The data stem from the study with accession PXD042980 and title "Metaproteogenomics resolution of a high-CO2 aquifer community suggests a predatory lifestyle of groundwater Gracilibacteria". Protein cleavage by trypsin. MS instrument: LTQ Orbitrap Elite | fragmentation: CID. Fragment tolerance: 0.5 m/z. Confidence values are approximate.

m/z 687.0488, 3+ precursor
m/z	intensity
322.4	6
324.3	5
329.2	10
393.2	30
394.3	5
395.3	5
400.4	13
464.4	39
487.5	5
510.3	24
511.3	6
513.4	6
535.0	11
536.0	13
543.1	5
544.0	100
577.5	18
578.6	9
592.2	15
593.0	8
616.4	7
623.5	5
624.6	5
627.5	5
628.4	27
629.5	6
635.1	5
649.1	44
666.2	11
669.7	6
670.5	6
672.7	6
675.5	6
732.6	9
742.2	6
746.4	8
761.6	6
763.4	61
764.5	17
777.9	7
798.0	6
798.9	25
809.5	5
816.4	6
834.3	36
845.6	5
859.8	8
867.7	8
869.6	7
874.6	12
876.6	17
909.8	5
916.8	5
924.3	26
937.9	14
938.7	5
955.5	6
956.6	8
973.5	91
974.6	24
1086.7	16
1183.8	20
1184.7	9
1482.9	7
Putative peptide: IVLQDFTGVPLLADLAAM[Oxidation]R (prob. 95%)
Modifications: oxidation on M18
Molecular formula: C93H155N23O27S
Calculated monoisotopic mass: 2058.1183 Da
Error: +3.0 ppm
Backbone bonds with an ion: 12 of 18
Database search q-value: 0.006
Precursor neutral mass: 2058.125 Da
Labelled peaks: 322.4: y2, 393.2: y3, 464.4: y4, 577.5: y5, 763.4: y7, 876.6: y8, 1086.7: y10, 544.0: y10^2, 672.7: y13^2, 867.7: y16^2, 924.3: y17^2, 874.6: b8, 487.5: b9^2, 536.0: b10^2, 1183.8: b11, 592.2: b11^2, 649.1: b12^2, 1482.9: b14, 742.2: b14^2, 798.9: b15^2, 834.3: b16^2, 869.6: b17^2, 535.0: y10-18^2, 955.5: b9-18, 956.6: b9-17, 973.5: y18^2 or b9, 394.3: y3 isotope, 764.5: y7 isotope, 1184.7: b11 isotope